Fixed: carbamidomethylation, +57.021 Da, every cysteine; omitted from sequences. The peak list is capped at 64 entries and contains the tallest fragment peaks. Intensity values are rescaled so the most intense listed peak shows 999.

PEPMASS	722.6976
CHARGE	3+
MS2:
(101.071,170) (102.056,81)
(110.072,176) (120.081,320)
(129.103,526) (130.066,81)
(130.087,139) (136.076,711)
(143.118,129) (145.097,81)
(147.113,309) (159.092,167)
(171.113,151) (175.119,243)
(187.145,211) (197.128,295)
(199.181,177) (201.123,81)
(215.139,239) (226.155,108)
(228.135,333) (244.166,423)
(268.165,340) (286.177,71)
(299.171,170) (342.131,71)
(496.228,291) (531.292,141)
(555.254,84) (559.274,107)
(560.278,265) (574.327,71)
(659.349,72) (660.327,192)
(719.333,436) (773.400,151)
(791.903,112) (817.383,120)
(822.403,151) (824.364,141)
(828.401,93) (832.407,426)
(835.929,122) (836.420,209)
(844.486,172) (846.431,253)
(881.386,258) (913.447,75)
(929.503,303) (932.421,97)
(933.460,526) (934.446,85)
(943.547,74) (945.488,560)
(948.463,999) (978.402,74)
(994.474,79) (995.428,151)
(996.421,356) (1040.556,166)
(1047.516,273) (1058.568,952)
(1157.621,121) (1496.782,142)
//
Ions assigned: 129.103 = y1-H2O; 130.087 = y1-NH3; 145.097 = a2; 147.113 = y1; 268.165 = b3-H2O; 286.177 = b3; 496.228 = y4; 817.383 = y16-H2O 2+; 824.364 = y8; 828.401 = b8-H2O; 835.929 = b17 2+; 846.431 = b8; 881.386 = y9; 945.488 = b9; 978.402 = y10-NH3; 995.428 = y10; 1040.556 = b10-H2O; 1058.568 = b10
Potential peptides:
#1 ATITKDDTVLLNGGGDVAM[+15.9949]MK 55%
#2 ATITKDDTVLLNGGGDVAMM[+15.9949]K 35%
Same sequence; the site is what is uncertain.
Protein match: Chaperonin HSP60, mitochondrial (HSP60, Q37683); Protein positions: 333-353; Taxon: Trypanosoma brucei

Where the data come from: This one is from Trypanosoma brucei. Experimental condition: material: cells; time: bloodstream form. Digestion protease: trypsin. Which instrument? Q Exactive. Fragments with a clear isotope pattern were recalculated as singly charged ions.